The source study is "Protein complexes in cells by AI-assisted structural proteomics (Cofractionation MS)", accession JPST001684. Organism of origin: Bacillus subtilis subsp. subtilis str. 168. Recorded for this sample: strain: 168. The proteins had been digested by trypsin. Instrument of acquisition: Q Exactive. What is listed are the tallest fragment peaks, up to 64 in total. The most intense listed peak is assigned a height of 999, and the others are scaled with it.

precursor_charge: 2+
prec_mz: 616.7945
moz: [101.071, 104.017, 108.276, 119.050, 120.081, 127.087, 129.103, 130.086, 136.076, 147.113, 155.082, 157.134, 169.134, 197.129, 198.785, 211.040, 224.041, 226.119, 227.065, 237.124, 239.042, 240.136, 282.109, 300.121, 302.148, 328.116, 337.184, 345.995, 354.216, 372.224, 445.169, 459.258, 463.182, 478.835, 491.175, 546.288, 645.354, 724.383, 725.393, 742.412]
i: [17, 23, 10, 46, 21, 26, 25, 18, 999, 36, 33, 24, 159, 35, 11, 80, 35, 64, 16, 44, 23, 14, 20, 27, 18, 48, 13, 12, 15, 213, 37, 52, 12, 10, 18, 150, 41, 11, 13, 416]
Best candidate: [Gln->pyro-Glu]-QDTYPVSSPQK
Est. probability: 0.99
Mods: cyclisation to pyroglutamate on the N-terminus | Formula: C54H81N13O20 | Calculated mass: 1231.5721 Da | Precursor mass error: +1.9 ppm | Bond coverage: 8 of 10 | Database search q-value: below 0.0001 | Species: Bacillus subtilis | Neutral mass: 1231.574 Da
Fragment annotation: 101.07 -> immonium Q | 129.10 -> y1-H2O | 130.09 -> y1-NH3 | 136.08 -> immonium Y | 147.11 -> y1 | 169.13 -> internal PV-CO | 197.13 -> internal PV | 226.12 -> internal PQ | 227.07 -> b2 | 300.12 -> a3 | 328.12 -> b3 | 354.22 -> y3-H2O | 372.22 -> y3 | 459.26 -> y4 | 463.18 -> a4 | 491.18 -> b4 | 546.29 -> y5 | 645.35 -> y6 | 725.39 -> y7-NH3 | 742.41 -> y7